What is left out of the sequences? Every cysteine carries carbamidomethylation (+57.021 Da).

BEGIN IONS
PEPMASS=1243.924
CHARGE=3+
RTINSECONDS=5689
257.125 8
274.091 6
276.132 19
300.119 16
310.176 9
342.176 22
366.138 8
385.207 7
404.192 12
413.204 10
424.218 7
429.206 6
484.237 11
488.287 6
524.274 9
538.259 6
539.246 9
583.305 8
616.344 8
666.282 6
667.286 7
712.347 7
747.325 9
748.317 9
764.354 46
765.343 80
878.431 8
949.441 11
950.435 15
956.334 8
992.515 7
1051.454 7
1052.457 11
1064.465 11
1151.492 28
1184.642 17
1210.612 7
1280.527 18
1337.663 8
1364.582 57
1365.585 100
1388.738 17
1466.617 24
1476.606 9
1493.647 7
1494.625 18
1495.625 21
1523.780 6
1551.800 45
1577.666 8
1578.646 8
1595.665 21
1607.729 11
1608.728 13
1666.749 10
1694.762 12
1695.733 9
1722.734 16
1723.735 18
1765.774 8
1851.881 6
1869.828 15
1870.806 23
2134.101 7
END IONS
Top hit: unknown

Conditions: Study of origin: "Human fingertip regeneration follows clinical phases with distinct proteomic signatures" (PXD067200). In terms of species, the sample is from Homo sapiens. Sample details: material: wound fluid; clinical group: fingertip amputation wound; treatment: silicone finger cap. Cleavage enzyme: trypsin. Analysis was carried out on Q Exactive HF.